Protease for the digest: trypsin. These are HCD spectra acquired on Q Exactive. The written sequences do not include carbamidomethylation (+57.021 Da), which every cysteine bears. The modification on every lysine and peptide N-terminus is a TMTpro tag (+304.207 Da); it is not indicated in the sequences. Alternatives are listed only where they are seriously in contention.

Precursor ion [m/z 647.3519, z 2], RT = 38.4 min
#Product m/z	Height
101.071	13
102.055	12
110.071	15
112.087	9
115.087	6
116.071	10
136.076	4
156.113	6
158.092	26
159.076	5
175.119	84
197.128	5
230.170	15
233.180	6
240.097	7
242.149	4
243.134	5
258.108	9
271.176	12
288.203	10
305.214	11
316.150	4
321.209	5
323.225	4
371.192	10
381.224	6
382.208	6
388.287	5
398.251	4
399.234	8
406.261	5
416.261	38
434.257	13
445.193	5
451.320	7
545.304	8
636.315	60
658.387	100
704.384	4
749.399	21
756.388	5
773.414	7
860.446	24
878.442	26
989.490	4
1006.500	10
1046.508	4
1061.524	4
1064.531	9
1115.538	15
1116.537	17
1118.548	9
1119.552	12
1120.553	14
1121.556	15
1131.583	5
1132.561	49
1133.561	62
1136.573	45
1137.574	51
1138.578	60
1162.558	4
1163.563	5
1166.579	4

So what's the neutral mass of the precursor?
It is 1292.689 Da, since (m/z − 1.00728) × 2 gives that value.

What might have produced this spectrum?
ESDIEQLR 0.99

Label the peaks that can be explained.
y(5) at 658.387; y(1) at 175.119; b(3) at 636.315; y(3) at 416.261; b(5) at 878.442; y(1)-NH3 at 158.092; y(7) at 860.446; b(4) at 749.399; b(1) at 434.257; immonium Q at 101.071; immonium E at 102.055; y(2)-NH3 at 271.176; intact tag at 305.214; y(2) at 288.203; b(6) at 1006.500; int(IEQ) at 371.192; immonium R-NH3 at 112.087; int(EQ) at 258.108; y(4) at 545.304; y(3)-NH3 at 399.234; int(EQ-H2O) at 240.097; y(6) at 773.414; y(6)-NH3 at 756.388; a(1) at 406.261; int(IE) at 243.134; int(SDIE) at 445.193; int(QL) at 242.149; y(3)-H2O at 398.251; int(SDI) at 316.150

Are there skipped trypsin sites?
There are none.

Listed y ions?
y1, y2, y3, y4, y5, y6 and y7.

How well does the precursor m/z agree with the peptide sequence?
Error -0.3 ppm vs. calculated m/z 647.3521.

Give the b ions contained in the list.
b1, b3, b4, b5 and b6.